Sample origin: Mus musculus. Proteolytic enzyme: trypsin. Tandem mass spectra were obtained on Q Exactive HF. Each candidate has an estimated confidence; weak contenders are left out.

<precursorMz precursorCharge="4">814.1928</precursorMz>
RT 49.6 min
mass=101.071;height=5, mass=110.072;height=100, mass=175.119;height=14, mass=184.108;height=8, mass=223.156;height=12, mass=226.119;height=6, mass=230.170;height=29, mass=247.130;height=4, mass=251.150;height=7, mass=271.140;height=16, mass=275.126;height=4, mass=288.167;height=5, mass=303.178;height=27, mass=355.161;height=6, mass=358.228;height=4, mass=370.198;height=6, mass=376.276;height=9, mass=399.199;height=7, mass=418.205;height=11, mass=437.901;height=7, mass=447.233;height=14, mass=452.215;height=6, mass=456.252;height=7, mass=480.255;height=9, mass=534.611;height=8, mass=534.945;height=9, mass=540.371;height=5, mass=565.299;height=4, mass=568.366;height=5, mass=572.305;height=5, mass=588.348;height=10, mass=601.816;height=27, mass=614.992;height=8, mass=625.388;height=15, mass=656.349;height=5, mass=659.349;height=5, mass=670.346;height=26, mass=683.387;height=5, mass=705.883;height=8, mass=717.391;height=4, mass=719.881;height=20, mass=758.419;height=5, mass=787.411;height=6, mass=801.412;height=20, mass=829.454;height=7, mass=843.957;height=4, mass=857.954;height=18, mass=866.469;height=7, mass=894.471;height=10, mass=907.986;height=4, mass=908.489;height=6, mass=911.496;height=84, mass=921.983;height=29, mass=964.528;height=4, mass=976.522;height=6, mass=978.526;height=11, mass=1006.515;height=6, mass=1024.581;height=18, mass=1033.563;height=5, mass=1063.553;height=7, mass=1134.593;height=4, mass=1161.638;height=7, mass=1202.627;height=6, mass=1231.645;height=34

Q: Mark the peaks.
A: 175.12 -> y1 +R, 588.35 -> y5, 717.39 -> y6 +E, 911.50 -> y8 +PP, 456.25 -> y8^2, 1024.58 -> y9 +L, 1161.64 -> y10 +H, 1202.63 -> b7, 601.82 -> b7^2, 670.35 -> b8^2 +H, 447.23 -> b8^3, 719.88 -> b9^2 +V, 480.26 -> b9^3, 801.41 -> b10^2 +Y, 534.61 -> b10^3, 857.95 -> b11^2 +L, 572.31 -> b11^3, 921.98 -> b12^2 +Q, 614.99 -> b12^3, 978.53 -> b13^2 +L, 894.47 -> y8-17, 223.16 -> internal-LH-28, 247.13 -> internal-HH-28, 251.15 -> internal-LH, 275.13 -> internal-HH, 355.16 -> internal-PEQ, 452.22 -> internal-PPEQ, 565.30 -> internal-PPEQL, 101.07 -> imm(Q), 110.07 -> imm(H), 230.17 -> intact tag, 534.95 -> b10^3 isotope

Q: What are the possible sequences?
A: (tmt)-GC(cam)GPEK(tmt)DHVYLQLHHLPPEQLATR [0.99]